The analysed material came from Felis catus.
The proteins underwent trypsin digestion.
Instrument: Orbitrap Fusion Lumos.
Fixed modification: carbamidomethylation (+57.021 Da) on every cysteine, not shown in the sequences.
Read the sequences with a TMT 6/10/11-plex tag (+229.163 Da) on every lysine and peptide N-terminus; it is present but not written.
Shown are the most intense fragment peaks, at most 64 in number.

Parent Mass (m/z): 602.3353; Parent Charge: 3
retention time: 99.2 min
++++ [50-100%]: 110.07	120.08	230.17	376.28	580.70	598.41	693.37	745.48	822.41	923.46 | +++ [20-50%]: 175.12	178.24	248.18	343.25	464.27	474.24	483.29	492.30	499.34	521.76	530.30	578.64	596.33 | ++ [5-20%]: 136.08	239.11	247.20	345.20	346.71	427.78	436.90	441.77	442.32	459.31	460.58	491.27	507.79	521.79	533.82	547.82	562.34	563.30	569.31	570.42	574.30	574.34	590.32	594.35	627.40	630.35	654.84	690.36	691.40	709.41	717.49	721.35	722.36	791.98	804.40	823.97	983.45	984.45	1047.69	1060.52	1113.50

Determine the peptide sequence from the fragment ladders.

The precursor, m/z 602.3353 with charge state 3+, has neutral mass 1803.984 Da.

y-ion series, C-terminus onward, starting at 19.018 (water plus a proton):
y1 175.12: +156.10 = R
y ion 530.30: +355.18 = an unassigned stretch
y ion 693.37: +163.07 = Y
y ion 822.41: +129.04 = E
y ion 923.46: +101.05 = T
y ion 1060.52: +137.06 = H
Delta mass, final y ion to intact peptide (MH+): 744.47 = an unassigned stretch

b ladder (N-terminus first), start = proton (1.007):
b1 343.25: +342.24 = L/I with the terminal +229.16
b2 442.32: +99.07 = V
b3 499.34: +57.02 = G
b4 598.41: +99.07 = V
b5 745.48: +147.07 = F

Reading, N- to C-terminus: LVGVFHTEY(355.18 Da)R (unresolved stretches are given as masses). I and L are not distinguished.

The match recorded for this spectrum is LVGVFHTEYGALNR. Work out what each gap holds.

- GALN: calculated 355.186, observed 355.18
Total: 1803.983 Da calculated, 1803.984 Da from the precursor.

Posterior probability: 99%
Fragment ions:
b5	745.48
immonium H	110.07
b4	598.41
intact tag	230.17
y6	693.37
y8	923.46
y7	822.41
immonium F	120.08
precursor-H2O+++	596.33
b3	499.34
b7-H2O++	483.29
y1	175.12
b7++	492.30
y5	530.30
b1	343.25
y9-H2O++	521.76
a4	570.42
b6++	441.77
a5	717.49
y9	1060.52
b8-H2O++	547.82
immonium Y	136.08
b2	442.32
y7-H2O	804.40
internal-HT	239.11